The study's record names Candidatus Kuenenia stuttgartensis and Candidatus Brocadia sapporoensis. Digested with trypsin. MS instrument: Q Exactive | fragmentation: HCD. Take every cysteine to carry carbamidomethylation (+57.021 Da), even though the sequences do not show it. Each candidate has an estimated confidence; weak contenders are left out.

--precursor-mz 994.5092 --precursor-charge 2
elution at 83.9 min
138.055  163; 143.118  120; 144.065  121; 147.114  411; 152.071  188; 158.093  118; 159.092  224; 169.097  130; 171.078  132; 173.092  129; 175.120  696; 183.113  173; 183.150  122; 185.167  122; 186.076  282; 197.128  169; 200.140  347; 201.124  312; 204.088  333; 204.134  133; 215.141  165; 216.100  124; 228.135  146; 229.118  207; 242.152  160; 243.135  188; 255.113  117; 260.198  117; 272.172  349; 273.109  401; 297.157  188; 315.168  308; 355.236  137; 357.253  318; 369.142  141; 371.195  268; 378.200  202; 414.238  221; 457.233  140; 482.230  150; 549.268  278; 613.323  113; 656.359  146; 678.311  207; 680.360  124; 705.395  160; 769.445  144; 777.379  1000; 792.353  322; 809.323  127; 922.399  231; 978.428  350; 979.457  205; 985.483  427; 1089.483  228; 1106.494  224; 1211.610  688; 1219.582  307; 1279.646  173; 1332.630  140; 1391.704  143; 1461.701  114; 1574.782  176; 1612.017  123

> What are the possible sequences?
AKDVLELLQWNEGNSSGK
Estimated probability: 99%

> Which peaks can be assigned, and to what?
{"147.114": "y1", "159.092": "Imm-W", "183.113": "b2-NH3", "200.140": "b2", "204.134": "y2", "297.157": "b3-H2O", "315.168": "b3", "355.236": "LLQ internal", "378.200": "y4", "414.238": "b4", "457.233": "DVLE internal", "549.268": "y6", "656.359": "b6", "678.311": "y7", "769.445": "b7", "792.353": "y8", "978.428": "y9", "1106.494": "y10", "1219.582": "y11", "1461.701": "y13", "1574.782": "y14"}

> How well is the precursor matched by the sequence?
Theoretical m/z = 994.5078, thus error = +1.4 ppm.